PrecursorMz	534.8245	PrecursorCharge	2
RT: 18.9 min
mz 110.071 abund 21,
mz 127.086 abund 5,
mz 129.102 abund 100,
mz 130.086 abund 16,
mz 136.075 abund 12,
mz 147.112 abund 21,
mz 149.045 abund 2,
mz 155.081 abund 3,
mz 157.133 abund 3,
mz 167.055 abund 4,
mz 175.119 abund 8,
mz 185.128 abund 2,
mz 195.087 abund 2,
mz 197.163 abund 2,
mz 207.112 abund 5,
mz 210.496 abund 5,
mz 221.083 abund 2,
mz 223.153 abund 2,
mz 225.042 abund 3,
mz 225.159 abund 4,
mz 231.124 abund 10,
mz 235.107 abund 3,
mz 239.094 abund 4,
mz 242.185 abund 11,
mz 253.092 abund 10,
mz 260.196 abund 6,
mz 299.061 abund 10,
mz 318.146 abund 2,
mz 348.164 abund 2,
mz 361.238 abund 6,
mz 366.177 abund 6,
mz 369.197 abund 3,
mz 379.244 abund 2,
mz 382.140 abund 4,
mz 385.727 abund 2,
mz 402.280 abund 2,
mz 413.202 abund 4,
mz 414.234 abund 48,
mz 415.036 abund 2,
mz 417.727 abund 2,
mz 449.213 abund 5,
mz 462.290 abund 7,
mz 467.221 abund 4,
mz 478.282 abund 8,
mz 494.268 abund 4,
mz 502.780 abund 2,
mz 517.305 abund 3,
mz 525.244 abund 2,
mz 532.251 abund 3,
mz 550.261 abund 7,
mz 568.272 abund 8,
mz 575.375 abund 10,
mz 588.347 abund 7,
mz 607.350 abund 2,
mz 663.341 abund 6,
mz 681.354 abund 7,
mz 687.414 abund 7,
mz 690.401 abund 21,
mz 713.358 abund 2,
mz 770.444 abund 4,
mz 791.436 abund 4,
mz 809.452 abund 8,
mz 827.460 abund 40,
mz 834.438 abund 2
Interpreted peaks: 147.11: y1+, 260.20: y2+, 462.29: y4+, 575.38: y5+, 690.40: y6+, 827.46: y7+, 414.23: y7++, 478.28: y8++, 242.19: b2+, 379.24: b3+, 494.27: b4+, 607.35: b5+, 809.45: b7+, 129.10: y1-H2O+, 130.09: y1-NH3+, 225.16: b2-NH3+, 791.44: b7-H2O+, 253.09: int(HD), 366.18: int(HDI), 467.22: int(HDIT), 110.07: immonium H
Sequence: LKHDITTLK
Conf.: 0.99
Alternative assignments: none in contention
Modifications: none
Theoretical neutral mass: 1067.6339 Da
Precursor mass error: +0.5 ppm
Backbone bonds with an ion: 7 of 8
Precursor neutral mass: 1067.634 Da
Order not shown by the fragments: none

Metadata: Proteolysis was carried out with trypsin. Data were collected on Q Exactive HF.